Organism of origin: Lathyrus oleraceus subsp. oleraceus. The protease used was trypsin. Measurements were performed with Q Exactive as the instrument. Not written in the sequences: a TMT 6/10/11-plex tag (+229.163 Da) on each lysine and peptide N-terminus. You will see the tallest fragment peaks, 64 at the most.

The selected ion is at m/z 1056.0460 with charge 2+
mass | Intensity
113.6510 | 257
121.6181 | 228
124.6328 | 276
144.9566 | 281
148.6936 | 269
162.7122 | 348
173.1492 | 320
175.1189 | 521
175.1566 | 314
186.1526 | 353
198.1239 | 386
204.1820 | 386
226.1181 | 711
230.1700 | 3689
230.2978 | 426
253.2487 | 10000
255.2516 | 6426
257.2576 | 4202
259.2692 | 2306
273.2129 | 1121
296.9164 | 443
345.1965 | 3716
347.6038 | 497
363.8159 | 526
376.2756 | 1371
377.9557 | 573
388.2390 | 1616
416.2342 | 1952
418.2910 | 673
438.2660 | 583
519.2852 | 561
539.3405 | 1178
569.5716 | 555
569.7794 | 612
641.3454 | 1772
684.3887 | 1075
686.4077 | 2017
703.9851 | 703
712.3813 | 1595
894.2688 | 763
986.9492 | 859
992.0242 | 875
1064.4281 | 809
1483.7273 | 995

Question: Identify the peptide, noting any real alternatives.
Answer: DAPQAANNLGEDFYK
Confidence: 99%

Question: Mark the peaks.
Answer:
376.28: y(1)
539.34: y(2)
686.41: y(3)
345.20: b(1)
416.23: b(2)
641.35: b(4)
712.38: b(5)
388.24: a(2)
684.39: a(5)
230.17: tag ion

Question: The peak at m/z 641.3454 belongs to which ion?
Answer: m/z 641.3454, ion b(4), the first 4 residues (DAPQ), charge 1+.

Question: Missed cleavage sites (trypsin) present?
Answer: Missed cleavages: none.